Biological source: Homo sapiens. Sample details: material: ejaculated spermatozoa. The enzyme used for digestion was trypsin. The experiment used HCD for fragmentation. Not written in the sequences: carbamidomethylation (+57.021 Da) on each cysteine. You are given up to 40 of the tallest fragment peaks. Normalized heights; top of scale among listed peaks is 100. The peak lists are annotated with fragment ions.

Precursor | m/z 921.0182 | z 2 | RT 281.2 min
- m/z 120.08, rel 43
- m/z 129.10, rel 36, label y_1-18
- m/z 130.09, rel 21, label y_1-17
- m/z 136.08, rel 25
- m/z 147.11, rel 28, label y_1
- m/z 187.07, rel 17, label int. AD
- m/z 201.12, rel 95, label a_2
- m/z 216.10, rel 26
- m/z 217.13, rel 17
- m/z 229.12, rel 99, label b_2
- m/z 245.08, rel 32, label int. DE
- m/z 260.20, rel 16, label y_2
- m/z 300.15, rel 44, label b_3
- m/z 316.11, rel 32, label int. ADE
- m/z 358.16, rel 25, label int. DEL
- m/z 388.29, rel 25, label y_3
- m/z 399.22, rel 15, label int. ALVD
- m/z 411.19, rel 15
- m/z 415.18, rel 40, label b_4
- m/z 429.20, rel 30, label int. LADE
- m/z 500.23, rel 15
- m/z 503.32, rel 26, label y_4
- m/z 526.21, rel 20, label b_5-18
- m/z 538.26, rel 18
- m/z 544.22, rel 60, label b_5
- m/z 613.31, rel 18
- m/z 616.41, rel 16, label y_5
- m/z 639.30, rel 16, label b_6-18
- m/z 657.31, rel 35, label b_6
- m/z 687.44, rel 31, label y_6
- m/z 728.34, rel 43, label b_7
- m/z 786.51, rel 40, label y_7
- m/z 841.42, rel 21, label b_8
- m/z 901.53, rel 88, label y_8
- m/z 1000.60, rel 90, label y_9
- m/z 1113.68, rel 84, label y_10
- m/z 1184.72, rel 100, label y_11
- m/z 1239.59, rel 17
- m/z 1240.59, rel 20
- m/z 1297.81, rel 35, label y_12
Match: DLADELALVDVALDKLK 0.99
Modified residues: none; Monoisotopic mass: 1840.0193 Da; Bond coverage: 15 of 16; Taxon: Homo sapiens; Stretches of unproven order: D1-L2